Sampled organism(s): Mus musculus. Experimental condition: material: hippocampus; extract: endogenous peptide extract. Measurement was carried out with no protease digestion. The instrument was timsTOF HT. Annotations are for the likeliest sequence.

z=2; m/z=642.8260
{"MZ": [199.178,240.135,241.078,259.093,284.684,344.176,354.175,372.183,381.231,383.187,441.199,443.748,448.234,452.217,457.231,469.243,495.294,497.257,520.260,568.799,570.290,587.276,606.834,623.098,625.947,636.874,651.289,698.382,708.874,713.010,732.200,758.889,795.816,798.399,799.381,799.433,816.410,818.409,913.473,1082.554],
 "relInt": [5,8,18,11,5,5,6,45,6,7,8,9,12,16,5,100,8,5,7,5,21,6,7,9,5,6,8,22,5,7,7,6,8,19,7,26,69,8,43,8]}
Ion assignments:
469.243	y5
570.290	y6 +T
698.382	y7 +K
799.433	y8 +T
259.093	b2 +(ac)-SE
372.183	b3 +L
587.276	b5 +NT
816.410	b7 +KT
913.473	b8 +P
457.231	b8^2
452.217	y5-17
241.078	b2-18
798.399	b7-18
799.381	b7-17
448.234	b8-18^2
497.257	b9-17^2
344.176	a3
240.135	PAA internal
Best hit: (ac)-SELNTKTPPAAN, confident
Elemental formula: C54H89N15O21
Matched intensity: 75%
Bonds covered: 7 of 11
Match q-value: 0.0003
From protein: Purkinje cell protein 4-like protein 1 (Pcp4l1, Q6W8Q3)
Protein's organism: Mus musculus